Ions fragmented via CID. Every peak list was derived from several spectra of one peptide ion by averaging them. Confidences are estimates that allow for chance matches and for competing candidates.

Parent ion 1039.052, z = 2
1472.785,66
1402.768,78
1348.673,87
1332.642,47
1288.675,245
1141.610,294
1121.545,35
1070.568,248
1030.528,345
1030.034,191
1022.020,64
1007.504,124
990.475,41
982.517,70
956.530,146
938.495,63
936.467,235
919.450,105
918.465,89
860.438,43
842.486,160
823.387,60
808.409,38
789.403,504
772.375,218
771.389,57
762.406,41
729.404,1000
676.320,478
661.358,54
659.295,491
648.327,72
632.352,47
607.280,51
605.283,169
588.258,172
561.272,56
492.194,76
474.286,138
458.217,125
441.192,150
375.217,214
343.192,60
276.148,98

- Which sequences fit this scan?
  QITDFALFANNLPSAVVEK
Confidence: almost certain

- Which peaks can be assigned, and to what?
  729.40 is y7+, 789.40 is b7+, 659.30 is b6-NH3+, 676.32 is b6+, 1030.53 is prec-NH3++, 1141.61 is y11+, 1070.57 is y10+, 1288.68 is y12+, 936.47 is b8+, 772.38 is b7-NH3+, 375.22 is y3+, 1030.03 is prec-H2O++, 588.26 is b5-NH3+, 605.28 is b5+, 842.49 is y8+, 441.19 is b4-NH3+, 956.53 is y9+, 474.29 is y4+, 458.22 is b4+, 1007.50 is b9+, 919.45 is b8-NH3+, 276.15 is y2+, 918.47 is y17++, 1348.67 is b12+, 648.33 is a6+, 1472.79 is y14+, 343.19 is b3+, 771.39 is b7-H2O+, 632.35 is y6+, 990.48 is b9-NH3+, 1121.55 is b10+